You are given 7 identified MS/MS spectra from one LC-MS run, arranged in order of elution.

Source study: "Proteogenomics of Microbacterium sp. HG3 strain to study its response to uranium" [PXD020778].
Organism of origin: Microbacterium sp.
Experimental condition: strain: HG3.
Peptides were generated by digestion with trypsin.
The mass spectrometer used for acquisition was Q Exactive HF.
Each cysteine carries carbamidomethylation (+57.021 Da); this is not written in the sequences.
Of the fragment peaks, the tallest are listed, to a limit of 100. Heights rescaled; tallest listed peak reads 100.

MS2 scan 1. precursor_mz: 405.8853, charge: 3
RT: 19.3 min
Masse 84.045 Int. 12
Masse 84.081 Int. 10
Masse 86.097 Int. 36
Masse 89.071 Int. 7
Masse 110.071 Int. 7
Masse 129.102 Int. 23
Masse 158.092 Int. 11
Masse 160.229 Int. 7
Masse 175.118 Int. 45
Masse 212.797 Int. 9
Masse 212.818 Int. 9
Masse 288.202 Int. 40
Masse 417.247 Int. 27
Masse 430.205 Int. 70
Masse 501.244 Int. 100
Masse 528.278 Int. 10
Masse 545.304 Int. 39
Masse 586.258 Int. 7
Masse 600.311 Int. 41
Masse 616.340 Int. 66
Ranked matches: {"SRADAVAQELR": "99%"}
Ion assignments: {"immonium E-H2O": 84.045, "immonium L/I": 86.097, "b3 2+": 158.092, "y1": 175.118, "y2": 288.202, "y3": 417.247, "b4": 430.205, "b5": 501.244, "y4-NH3": 528.278, "y4": 545.304, "b6": 600.311, "y5": 616.340}

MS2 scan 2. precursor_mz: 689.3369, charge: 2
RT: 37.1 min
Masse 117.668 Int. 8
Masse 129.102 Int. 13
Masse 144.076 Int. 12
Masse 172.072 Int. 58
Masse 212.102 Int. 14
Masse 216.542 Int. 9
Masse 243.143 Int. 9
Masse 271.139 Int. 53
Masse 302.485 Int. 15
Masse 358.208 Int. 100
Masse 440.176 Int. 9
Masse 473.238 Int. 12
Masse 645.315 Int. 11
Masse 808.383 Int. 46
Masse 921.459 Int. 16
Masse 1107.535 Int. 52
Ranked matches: {"NGVDAIYTADPNK": "99%"}
Ion assignments: {"y1-H2O": 129.102, "a2": 144.076, "b2": 172.072, "internal PN": 212.102, "a3": 243.143, "b3": 271.139, "y3": 358.208, "b5-NH3": 440.176, "y4": 473.238, "y6": 645.315, "y7": 808.383, "y8": 921.459, "y10": 1107.535}

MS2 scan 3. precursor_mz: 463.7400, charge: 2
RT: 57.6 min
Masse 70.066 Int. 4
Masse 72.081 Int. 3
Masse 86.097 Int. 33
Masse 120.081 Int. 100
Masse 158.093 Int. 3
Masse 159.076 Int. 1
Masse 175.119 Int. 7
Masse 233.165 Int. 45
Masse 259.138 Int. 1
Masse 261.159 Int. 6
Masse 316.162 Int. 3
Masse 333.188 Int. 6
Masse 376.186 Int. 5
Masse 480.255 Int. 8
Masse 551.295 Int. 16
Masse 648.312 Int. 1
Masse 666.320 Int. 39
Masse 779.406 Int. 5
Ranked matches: {"FLDAFGTR": "99%"}
Ion assignments: {"immonium L/I": 86.097, "immonium F": 120.081, "y1-NH3": 158.093, "internal GT": 159.076, "y1": 175.119, "a2": 233.165, "y2-NH3": 259.138, "b2": 261.159, "y3-NH3": 316.162, "y3": 333.188, "b3": 376.186, "y4": 480.255, "y5": 551.295, "y6-H2O": 648.312, "y6": 666.320, "y7": 779.406}

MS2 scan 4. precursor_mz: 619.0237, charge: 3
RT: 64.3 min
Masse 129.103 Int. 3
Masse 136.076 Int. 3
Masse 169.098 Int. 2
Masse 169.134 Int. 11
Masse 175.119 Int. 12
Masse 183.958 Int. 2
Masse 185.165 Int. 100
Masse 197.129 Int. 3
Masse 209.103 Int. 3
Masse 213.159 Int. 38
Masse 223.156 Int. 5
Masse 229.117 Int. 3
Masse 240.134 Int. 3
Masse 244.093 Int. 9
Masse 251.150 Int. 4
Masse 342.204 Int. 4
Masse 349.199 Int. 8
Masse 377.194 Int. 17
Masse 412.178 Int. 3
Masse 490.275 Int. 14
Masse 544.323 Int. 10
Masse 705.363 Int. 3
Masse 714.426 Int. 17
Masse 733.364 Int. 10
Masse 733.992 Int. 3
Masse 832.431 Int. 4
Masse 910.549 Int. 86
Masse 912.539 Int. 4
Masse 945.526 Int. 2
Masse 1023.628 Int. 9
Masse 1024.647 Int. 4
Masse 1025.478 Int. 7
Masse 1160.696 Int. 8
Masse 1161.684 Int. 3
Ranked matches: {"LVENPAAHIPVGLNAAIR": "90%"}
Ion assignments: {"internal PA": 169.098, "internal PV-CO": 169.134, "y1": 175.119, "a2": 185.165, "internal PV": 197.129, "internal AH": 209.103, "b2": 213.159, "internal HI-CO": 223.156, "internal VE": 229.117, "internal PAA": 240.134, "internal EN": 244.093, "internal HI": 251.150, "b3": 342.204, "y7-NH3 2+": 349.199, "internal PAAH": 377.194, "internal PAAHI": 490.275, "y5": 544.323, "y7": 714.426, "b8": 832.431, "y9": 910.549, "b9": 945.526, "y10": 1023.628, "y11": 1160.696}

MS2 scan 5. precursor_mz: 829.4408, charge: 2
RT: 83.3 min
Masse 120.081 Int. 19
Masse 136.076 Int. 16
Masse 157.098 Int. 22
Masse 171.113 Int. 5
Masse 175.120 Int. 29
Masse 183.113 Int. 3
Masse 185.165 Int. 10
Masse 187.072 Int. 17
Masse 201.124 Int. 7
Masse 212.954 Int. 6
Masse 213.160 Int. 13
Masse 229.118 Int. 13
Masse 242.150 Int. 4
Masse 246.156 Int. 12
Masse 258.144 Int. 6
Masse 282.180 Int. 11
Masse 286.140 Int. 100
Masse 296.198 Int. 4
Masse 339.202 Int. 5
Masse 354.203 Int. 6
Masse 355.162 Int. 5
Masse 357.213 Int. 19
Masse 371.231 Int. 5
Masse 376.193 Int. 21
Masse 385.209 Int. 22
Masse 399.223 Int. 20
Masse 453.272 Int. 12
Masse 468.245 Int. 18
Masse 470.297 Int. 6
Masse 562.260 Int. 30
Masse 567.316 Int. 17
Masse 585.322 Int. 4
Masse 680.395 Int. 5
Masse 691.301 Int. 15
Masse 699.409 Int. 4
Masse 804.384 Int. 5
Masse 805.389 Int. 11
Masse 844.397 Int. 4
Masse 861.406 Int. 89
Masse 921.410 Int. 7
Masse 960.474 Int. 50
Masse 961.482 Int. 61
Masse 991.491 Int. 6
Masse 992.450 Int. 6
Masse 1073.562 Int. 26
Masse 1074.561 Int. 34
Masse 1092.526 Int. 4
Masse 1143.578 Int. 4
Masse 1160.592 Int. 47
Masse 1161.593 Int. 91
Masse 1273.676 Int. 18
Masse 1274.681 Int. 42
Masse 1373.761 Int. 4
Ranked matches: {"VGEVLSLVGLEGEGGSR": "99%"}
Ion assignments: {"b2": 157.098, "internal GL": 171.113, "y1": 175.120, "internal LS-H2O": 183.113, "internal VL-CO": 185.165, "internal GE": 187.072, "internal LS": 201.124, "internal VL": 213.160, "internal EV": 229.118, "a3": 258.144, "b3": 286.140, "a4": 357.213, "y4": 376.193, "b4": 385.209, "internal GEVL": 399.223, "y6": 562.260, "b6-H2O": 567.316, "b6": 585.322, "b7-H2O": 680.395, "y7": 691.301, "y8": 804.384, "y9": 861.406, "y10": 960.474, "y10 isotope": 961.482, "y11": 1073.562, "y11 isotope": 1074.561, "y12": 1160.592, "y13": 1273.676}

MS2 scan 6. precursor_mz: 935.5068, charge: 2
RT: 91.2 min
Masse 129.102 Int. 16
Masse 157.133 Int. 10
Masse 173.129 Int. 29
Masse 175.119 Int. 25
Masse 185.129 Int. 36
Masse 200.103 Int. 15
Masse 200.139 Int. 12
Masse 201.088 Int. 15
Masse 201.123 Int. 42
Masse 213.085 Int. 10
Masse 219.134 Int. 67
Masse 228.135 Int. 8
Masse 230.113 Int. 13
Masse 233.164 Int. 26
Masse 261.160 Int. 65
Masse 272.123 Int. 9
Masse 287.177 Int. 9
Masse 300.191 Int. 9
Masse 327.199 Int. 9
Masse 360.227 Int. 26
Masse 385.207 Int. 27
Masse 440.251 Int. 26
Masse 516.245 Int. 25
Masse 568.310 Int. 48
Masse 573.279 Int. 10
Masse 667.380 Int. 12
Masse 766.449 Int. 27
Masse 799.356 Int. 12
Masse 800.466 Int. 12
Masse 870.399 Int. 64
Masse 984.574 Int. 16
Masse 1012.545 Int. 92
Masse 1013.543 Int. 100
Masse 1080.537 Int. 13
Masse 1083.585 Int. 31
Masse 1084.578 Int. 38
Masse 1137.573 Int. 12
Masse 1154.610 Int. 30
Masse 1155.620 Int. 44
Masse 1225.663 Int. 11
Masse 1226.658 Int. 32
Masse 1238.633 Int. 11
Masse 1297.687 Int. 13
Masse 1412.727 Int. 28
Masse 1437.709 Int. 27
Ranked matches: {"FLVVDAAAAPDAIAEQIR": "90%"}
Ion assignments: {"y1": 175.119, "a2": 233.164, "b2": 261.160, "b3": 360.227, "internal VVDA": 385.207, "y7": 800.466, "y9": 1012.545, "y9 isotope": 1013.543, "y10": 1083.585, "y11-NH3": 1137.573, "y11": 1154.610, "y12": 1225.663}

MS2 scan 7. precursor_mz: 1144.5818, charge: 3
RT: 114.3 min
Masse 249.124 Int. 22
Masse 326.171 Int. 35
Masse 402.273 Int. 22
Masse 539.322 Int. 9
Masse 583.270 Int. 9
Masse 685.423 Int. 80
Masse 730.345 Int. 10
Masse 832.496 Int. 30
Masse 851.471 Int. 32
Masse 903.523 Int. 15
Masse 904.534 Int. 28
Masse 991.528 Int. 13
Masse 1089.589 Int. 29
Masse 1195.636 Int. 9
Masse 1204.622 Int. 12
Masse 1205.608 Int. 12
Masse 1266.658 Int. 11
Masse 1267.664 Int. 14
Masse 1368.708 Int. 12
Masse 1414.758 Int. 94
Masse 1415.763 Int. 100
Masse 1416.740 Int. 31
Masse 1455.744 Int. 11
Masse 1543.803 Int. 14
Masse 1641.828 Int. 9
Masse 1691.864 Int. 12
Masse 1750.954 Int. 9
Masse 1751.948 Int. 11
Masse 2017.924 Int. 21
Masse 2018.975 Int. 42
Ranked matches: {"VGGVGRPLDWSAATSWTFEPLDGEAFPSVALAK": "90%"}
Ion assignments: {"internal TF": 249.124, "internal PLD": 326.171, "y4": 402.273, "internal PSVALA": 539.322, "internal PLDGEA": 583.270, "y7": 685.423, "y8": 832.496, "b9": 851.471, "y9": 903.523, "y11": 1089.589, "b12": 1195.636, "y12": 1204.622, "b13": 1266.658, "b13 isotope": 1267.664, "y14": 1414.758, "y14 isotope": 1415.763, "y15": 1543.803}